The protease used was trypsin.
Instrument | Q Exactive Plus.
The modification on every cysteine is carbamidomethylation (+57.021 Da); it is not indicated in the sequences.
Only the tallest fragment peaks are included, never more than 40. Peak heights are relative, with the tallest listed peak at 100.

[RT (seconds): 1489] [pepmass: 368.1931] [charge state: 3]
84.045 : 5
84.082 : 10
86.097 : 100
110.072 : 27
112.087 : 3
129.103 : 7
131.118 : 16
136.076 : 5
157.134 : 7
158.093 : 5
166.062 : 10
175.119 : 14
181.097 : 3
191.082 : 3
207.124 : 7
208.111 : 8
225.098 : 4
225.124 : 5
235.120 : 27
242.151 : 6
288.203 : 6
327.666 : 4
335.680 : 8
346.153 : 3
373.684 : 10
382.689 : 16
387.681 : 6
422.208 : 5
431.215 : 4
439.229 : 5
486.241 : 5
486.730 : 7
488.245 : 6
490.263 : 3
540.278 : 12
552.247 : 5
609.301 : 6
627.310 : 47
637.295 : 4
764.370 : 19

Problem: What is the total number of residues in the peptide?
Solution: It has 9 residues.

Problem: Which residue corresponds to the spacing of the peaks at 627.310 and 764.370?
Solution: Spacing 137.060 -> histidine (H), residue mass 137.059.

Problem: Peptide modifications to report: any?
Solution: No modifications to list.

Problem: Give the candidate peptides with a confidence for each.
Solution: IQPHSTTYR 99%

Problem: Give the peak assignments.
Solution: 84.045: imm(Q-NH3) | 86.097: imm(L/I) | 110.072: imm(H) | 112.087: imm(R-NH3) | 136.076: imm(Y) | 158.093: y1-NH3 | 175.119: y1 | 207.124: int(PH-CO) | 225.098: int(HS) | 225.124: b2-NH3 | 235.120: int(PH) | 242.151: b2 | 373.684: y6-H2O++ | 382.689: y6++ | 422.208: y3-NH3 | 431.215: y7++ | 439.229: y3 | 486.241: y8-H2O++ | 486.730: y8-NH3++ | 540.278: y4 | 609.301: y5-H2O | 627.310: y5 | 764.370: y6